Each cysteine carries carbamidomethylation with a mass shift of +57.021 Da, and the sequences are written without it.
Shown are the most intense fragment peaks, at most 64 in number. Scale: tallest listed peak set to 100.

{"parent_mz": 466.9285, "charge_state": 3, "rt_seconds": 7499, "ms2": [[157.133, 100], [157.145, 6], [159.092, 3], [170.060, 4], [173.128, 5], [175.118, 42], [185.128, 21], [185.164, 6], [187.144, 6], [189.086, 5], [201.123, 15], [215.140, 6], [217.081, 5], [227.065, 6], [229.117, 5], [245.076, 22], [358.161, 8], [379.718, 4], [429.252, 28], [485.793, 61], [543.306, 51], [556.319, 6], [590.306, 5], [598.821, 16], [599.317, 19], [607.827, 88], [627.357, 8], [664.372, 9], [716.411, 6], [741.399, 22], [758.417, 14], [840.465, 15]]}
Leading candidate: ALEDIVNAEIRR
Estimated confidence: near certain
Alternative assignments: n/a
Mods: none | Formula: C59H103N19O20 | Calculated mass: 1397.7627 Da | Error: +0.7 ppm | Backbone bonds with an ion: 7 of 11 | Protein: Alanine--tRNA ligase (alaS, Q9I553) | Taxon: Pseudomonas aeruginosa | Precursor neutral mass: 1397.764 Da | Residues whose order the peaks leave open: N7-R11
Explained peaks: 157.133 -> a2, 175.118 -> y1, 185.128 -> b2, 201.123 -> int. DI-CO, 217.081 -> int. ED-CO, 227.065 -> int. ED-H2O, 229.117 -> int. DI, 245.076 -> int. ED, 358.161 -> int. LED, 379.718 -> y6^2, 429.252 -> y7^2, 485.793 -> y8^2, 543.306 -> y9^2, 556.319 -> y4-NH3, 598.821 -> y10-H2O^2, 599.317 -> y10-NH3^2, 607.827 -> y10^2, 627.357 -> y5-NH3, 664.372 -> y11^2, 741.399 -> y6-NH3, 840.465 -> y7-NH3

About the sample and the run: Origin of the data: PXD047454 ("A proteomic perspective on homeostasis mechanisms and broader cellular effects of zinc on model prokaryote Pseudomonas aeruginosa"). The sample under study is from Pseudomonas aeruginosa PAO1. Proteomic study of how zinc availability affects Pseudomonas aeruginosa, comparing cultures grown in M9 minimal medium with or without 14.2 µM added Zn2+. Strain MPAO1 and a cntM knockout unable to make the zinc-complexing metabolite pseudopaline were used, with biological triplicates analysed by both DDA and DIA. Cell pellets lysed in HEPES/SDS, benzonase, DTT/iodoacetamide, magnetic bead (SP3-like) clean-up, trypsin digestion; C18 nanoLC 240-min gradient on Q Exactive, DDA top10 and DIA 24 m/z windows. Sample conditions: material: cells; medium: M9 minimal medium; time: 16 h (mid-log phase). Digest: trypsin. The data come from Q Exactive.